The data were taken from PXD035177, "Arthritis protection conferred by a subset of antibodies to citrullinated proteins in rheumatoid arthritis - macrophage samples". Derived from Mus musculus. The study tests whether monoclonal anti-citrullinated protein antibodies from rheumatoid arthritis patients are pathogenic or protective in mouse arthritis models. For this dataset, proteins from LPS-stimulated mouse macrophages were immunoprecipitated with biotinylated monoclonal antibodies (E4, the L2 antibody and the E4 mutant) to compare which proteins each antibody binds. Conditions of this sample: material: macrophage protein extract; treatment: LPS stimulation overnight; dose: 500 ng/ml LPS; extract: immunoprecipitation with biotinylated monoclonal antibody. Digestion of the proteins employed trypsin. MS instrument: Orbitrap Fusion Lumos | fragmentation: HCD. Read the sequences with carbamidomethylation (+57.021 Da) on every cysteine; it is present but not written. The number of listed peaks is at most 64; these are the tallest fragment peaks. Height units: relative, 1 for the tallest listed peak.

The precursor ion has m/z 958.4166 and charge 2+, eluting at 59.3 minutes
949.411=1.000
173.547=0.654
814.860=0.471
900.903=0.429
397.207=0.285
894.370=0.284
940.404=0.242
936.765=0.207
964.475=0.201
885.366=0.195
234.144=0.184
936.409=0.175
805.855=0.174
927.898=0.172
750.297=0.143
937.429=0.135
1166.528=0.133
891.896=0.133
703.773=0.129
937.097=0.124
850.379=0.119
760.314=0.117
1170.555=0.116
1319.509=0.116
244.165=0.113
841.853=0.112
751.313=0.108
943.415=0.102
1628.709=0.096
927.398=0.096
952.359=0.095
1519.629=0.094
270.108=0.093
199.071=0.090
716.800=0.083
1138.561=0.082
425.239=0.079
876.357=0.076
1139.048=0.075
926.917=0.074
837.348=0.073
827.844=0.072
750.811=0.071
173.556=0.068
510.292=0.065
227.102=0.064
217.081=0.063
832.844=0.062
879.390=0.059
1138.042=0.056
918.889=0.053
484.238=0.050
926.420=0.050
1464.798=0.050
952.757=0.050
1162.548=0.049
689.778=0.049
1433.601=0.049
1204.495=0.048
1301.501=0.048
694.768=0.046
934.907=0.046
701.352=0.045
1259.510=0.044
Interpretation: DTAPVLDSDGSYFIYSK with a calcium ion in place of two protons (+37.947 Da); the site is not settled
Confidence: fairly confident, 90%
Marked peaks: {"234.144": "y2", "397.207": "y3", "510.292": "y4", "964.475": "y8", "1166.528": "y10", "1319.509": "y11", "716.800": "y12++", "1628.709": "y14", "814.860": "y14++", "850.379": "y15++", "900.903": "y16++", "217.081": "b2", "484.238": "b5", "750.297": "b7", "952.359": "b9", "1519.629": "b14", "1301.501": "y11-H2O", "805.855": "y14-H2O++", "891.896": "y16-H2O++", "199.071": "b2-H2O", "270.108": "b3-H2O", "949.411": "prec-H2O++"}